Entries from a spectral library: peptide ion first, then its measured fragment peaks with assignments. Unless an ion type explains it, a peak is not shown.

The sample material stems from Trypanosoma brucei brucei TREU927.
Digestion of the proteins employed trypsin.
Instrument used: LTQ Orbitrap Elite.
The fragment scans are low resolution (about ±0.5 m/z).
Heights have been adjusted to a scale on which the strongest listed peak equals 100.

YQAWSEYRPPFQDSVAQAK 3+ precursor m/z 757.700
mass=292.04, height=10.4 <b2>;
mass=363.09, height=8.0 <b3>;
mass=364.21, height=1.2 <b3 M+1>;
mass=549.23, height=2.6 <b4>;
mass=594.28, height=5.7 <y11^2+>;
mass=603.27, height=3.1 <y6>;
mass=672.28, height=5.0 <y12^2+>;
mass=744.88, height=2.4 <y13-18^2+>;
mass=818.62, height=11.1 <y14^2+>;
mass=862.06, height=49.9 <y15^2+>;
mass=955.21, height=38.6 <y16^2+>;
mass=990.69, height=100.0 <y17^2+>
Chance of being right: 99%

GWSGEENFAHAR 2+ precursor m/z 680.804
mass=216.09, height=9.4 <a2>;
mass=244.14, height=11.0 <b2>;
mass=246.08, height=14.3 <y2>;
mass=331.11, height=4.8 <b3>;
mass=360.21, height=5.6 <a4>;
mass=383.18, height=37.1 <y3>;
mass=388.27, height=5.4 <b4>;
mass=422.70, height=6.6 <y7^2+>;
mass=454.29, height=33.1 <y4>;
mass=489.13, height=5.2 <a5>;
mass=515.86, height=25.5 <y9^2+>;
mass=550.49, height=27.0 <y10-18^2+>;
mass=559.40, height=98.5 <y10^2+>;
mass=601.27, height=19.6 <y5>;
mass=602.24, height=8.4 <y5 M+1>;
mass=646.22, height=5.7 <b6>;
mass=672.05, height=100.0 <precursor-18^2+>;
mass=715.44, height=25.9 <y6>;
mass=716.32, height=10.4 <y6 M+1>;
mass=844.40, height=38.9 <y7>;
mass=845.43, height=10.7 <y7 M+1>;
mass=907.36, height=8.1 <b8>;
mass=961.49, height=4.8 <b9-17>;
mass=973.47, height=9.6 <y8>;
mass=1030.53, height=24.7 <y9>;
mass=1031.58, height=12.2 <y9 M+1>;
mass=1115.49, height=10.6 <b10>;
mass=1116.42, height=7.1 <b10 M+1>;
mass=1117.53, height=30.8 <y10>;
mass=1118.47, height=11.7 <y10 M+1>;
mass=1186.51, height=26.3 <b11>;
mass=1187.56, height=17.3 <b11 M+1>
Chance of being right: 99%

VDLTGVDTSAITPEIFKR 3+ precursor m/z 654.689
mass=215.06, height=6.5 <b2>;
mass=328.21, height=3.1 <b3>;
mass=411.23, height=6.3 <b4-18>;
mass=429.29, height=7.3 <b4>;
mass=486.31, height=2.1 <b5>;
mass=545.31, height=11.4 <y4-18>;
mass=577.46, height=11.9 <y16-18^3+>;
mass=581.36, height=2.1 <y10^2+>;
mass=583.59, height=18.0 <y16^3+>;
mass=585.19, height=3.2 <b6>;
mass=689.52, height=34.2 <y12^2+>;
mass=739.05, height=13.3 <y13^2+>;
mass=767.64, height=100.0 <y14^2+>;
mass=789.57, height=3.7 <y6>;
mass=790.66, height=2.0 <y6 M+1>;
mass=818.18, height=65.8 <y15^2+>;
mass=874.71, height=76.3 <y16^2+>;
mass=932.33, height=18.9 <y17^2+>
Chance of being right: 99%

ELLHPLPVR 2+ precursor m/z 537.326
mass=175.12, height=2.5 <y1>;
mass=215.09, height=2.1 <a2>;
mass=243.09, height=2.8 <b2>;
mass=359.84, height=17.8 <y6^2+>;
mass=371.21, height=5.8 <y3>;
mass=416.23, height=4.4 <y7^2+>;
mass=465.31, height=3.7 <a4>;
mass=472.89, height=5.0 <y8^2+>;
mass=475.31, height=11.4 <b4-18>;
mass=476.26, height=2.0 <b4-18 M+1>;
mass=484.25, height=4.3 <y4>;
mass=493.30, height=21.8 <b4>;
mass=494.33, height=4.7 <b4 M+1>;
mass=528.52, height=100.0 <precursor-18^2+>;
mass=581.41, height=62.3 <y5>;
mass=582.41, height=16.3 <y5 M+1>;
mass=703.46, height=2.3 <b6>;
mass=718.49, height=9.4 <y6>;
mass=719.49, height=2.6 <y6 M+1>
Chance of being right: 99%

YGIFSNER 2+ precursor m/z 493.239
mass=175.15, height=8.5 <y1>;
mass=221.08, height=21.3 <b2>;
mass=304.23, height=2.6 <y2>;
mass=306.18, height=4.0 <a3>;
mass=334.25, height=22.4 <b3>;
mass=383.37, height=17.0 <y6^2+>;
mass=463.31, height=13.9 <b4-18>;
mass=464.26, height=4.4 <b4-18 M+1>;
mass=484.43, height=63.7 <precursor-18^2+>;
mass=505.27, height=39.0 <y4>;
mass=506.30, height=3.7 <y4 M+1>;
mass=634.27, height=5.4 <y5-18>;
mass=652.35, height=100.0 <y5>;
mass=653.36, height=24.5 <y5 M+1>;
mass=765.37, height=18.8 <y6>;
mass=766.44, height=4.5 <y6 M+1>;
mass=822.46, height=8.4 <y7>;
mass=823.42, height=3.6 <y7 M+1>
Chance of being right: 99%

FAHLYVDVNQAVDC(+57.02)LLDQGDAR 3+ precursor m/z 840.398
mass=246.11, height=15.1 <y2>;
mass=418.19, height=23.0 <y4>;
mass=546.28, height=22.2 <y5>;
mass=629.99, height=25.1 <b11^2+>;
mass=661.43, height=100.0 <y6>;
mass=662.32, height=14.3 <y6 M+1>;
mass=774.40, height=88.3 <y7>;
mass=775.53, height=19.0 <y7 M+1>;
mass=846.49, height=12.3 <b7>;
mass=873.37, height=27.3 <b15^2+>;
mass=887.55, height=23.2 <y8>;
mass=921.16, height=39.2 <b16-18^2+>;
mass=930.18, height=68.2 <b16^2+>;
mass=945.47, height=12.1 <b8>;
mass=987.67, height=34.8 <b17^2+>;
mass=1047.49, height=12.7 <y9>;
mass=1051.80, height=34.0 <b18^2+>;
mass=1137.58, height=15.9 <b20^2+>;
mass=1162.56, height=41.7 <y10>;
mass=1163.59, height=23.4 <y10 M+1>;
mass=1258.69, height=11.6 <b11>
Chance of being right: 90%